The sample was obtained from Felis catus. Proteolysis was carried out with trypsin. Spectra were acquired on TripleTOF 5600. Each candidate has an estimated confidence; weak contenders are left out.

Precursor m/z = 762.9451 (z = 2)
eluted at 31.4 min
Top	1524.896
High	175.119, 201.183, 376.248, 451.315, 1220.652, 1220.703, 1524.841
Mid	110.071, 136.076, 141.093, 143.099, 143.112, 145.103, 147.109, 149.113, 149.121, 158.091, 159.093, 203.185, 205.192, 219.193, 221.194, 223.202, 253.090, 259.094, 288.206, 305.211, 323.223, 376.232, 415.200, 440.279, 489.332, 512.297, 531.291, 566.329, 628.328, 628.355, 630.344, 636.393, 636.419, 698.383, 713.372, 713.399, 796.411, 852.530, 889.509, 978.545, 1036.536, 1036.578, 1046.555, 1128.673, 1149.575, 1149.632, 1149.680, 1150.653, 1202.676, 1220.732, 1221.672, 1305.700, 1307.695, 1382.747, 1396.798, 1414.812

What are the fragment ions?
175.119	y1
288.206	y2
512.297	y4
1036.578	y8
1149.632	y9
376.248	b1
489.332	b2
636.393	b3
158.091	y1-NH3
566.329	y9-H2O++
110.071	Imm-H
136.076	Imm-Y
305.211	tag ion

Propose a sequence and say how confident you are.
(+304.21)-ALFLYTSHLR
Est. probability: 0.98
Could also be: n/a

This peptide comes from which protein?
RNA helicase (DNAI3, A0ABI7X8E1), residues 496 to 505.